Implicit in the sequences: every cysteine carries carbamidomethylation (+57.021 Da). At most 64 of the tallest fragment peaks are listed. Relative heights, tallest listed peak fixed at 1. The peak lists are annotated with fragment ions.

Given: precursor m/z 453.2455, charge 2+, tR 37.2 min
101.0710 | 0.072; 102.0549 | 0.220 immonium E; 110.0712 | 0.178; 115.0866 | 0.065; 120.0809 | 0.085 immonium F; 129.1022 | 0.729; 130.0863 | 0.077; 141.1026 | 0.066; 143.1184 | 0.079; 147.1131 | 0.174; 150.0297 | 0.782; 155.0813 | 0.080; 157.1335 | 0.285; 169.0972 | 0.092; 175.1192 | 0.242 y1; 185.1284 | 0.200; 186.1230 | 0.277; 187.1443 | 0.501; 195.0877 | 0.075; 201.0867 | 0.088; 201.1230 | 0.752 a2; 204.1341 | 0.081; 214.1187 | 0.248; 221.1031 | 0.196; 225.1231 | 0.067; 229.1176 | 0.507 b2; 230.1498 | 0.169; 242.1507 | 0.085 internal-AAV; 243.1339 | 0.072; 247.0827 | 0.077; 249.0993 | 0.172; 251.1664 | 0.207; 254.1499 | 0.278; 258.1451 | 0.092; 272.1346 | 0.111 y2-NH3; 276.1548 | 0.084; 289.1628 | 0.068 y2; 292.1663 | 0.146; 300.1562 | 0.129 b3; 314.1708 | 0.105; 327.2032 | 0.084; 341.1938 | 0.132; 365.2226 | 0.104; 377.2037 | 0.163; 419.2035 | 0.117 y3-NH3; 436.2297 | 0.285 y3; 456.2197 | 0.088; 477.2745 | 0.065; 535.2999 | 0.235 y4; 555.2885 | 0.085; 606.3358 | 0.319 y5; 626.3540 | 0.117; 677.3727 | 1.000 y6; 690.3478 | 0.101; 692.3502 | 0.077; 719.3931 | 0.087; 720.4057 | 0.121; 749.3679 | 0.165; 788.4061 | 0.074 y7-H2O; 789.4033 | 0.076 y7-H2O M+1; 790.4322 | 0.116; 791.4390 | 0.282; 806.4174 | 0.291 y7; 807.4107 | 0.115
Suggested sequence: VEAAVFNR
Probability correct: 0.99
Modifications: none
Molecular formula: C40H64N12O12
Mass error: -0.2 ppm
Explained intensity: 37%
Bond coverage: 7 of 7
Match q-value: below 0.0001
Protein match: BON domain-containing protein (Rmet_3428, Q1LHS6)
Organism: Cupriavidus metallidurans
Order taken from the database: none

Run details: Sample organism: Cupriavidus metallidurans CH34. The sample: medium: Tris-buffered mineral salt medium with sodium gluconate. Proteins were subjected to digestion with trypsin. Run on Orbitrap Exploris 480, fragmented with HCD.